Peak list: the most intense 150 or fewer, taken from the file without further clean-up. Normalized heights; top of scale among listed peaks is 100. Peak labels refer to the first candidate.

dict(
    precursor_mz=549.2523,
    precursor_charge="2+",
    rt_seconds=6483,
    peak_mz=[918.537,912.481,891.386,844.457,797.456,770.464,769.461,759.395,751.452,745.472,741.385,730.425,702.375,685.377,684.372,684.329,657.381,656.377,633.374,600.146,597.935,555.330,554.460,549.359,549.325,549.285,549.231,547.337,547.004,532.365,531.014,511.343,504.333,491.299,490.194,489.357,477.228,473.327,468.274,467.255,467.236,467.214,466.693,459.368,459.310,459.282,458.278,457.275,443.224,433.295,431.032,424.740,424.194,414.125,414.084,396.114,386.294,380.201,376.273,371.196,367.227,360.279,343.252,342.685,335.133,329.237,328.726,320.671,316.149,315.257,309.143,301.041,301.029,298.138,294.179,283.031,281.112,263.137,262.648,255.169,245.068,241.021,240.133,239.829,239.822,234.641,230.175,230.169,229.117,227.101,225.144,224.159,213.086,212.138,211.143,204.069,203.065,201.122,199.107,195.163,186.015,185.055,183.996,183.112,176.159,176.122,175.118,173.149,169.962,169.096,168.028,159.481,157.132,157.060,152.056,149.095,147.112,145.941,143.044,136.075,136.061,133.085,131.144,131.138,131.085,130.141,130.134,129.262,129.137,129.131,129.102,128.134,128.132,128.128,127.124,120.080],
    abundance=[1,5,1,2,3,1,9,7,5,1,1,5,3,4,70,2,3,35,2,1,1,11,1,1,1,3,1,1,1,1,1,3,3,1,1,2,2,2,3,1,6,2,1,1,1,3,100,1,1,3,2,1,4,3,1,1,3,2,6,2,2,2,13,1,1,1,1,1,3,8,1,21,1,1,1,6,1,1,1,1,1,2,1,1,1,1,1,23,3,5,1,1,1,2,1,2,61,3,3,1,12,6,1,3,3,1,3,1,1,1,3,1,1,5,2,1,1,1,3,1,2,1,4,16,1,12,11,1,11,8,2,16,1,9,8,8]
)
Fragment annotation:
186.015  y1+
301.041  y2+
414.125  y3+
343.252  b1+
458.278  b2+
555.330  b3+
684.372  b4+
797.456  b5+
912.481  b6+
203.065  y2-H3PO4+
283.031  y2-H2O+
316.149  y3-H3PO4+
396.114  y3-H2O+
315.257  a1+
656.377  a4+
769.461  a5+
199.107  int. PE-CO
201.122  int. LD-CO
213.086  int. DP
227.101  int. PE
229.117  int. LD
230.169  whole tag
127.124  reporter
128.128  reporter
128.132  reporter
128.134  reporter
129.131  reporter
129.137  reporter
130.134  reporter
130.141  reporter
131.138  reporter
131.144  reporter
204.069  y2-H3PO4+ isotope
459.282  b2+ isotope
657.381  a4+ isotope
685.377  b4+ isotope
770.464  a5+ isotope
Leading candidate: [TMT6plex]-LDPELDS[Phospho]
Estimated probability: 99%
Modifications: a TMT 6/10/11-plex tag on the N-terminus and phosphorylation on S7; Formula: C41[13C]4H74N8[15N]O20P; Mass error: +0.7 ppm; Protein match: Anaphase-promoting complex subunit 4 (ANAPC4, Q9UJX5)

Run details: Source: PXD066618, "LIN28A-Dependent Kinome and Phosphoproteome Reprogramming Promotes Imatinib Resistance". Sample species: Homo sapiens. The study compares the proteome and phosphoproteome of the K562 chronic myeloid leukemia cell line with an imatinib-resistant derivative (ImR), cultured with or without imatinib, to find mediators of tyrosine kinase inhibitor resistance. Further TMT plexes compare ImR cells with LIN28A shRNA knockdown against scrambled control, and K562 cells overexpressing LIN28A against empty vector. Each run is a high-pH fraction of one multiplexed TMT-11plex pool, so conditions are mixed within each run. Sample details: material: cells; medium: IMDM with GlutaMAX and 10% fetal bovine serum; extract: pSer/pThr phosphopeptides (Ti4+-IMAC). The proteins had been digested by trypsin. Peptides were fragmented with HCD and the spectra were recorded on Q Exactive Plus.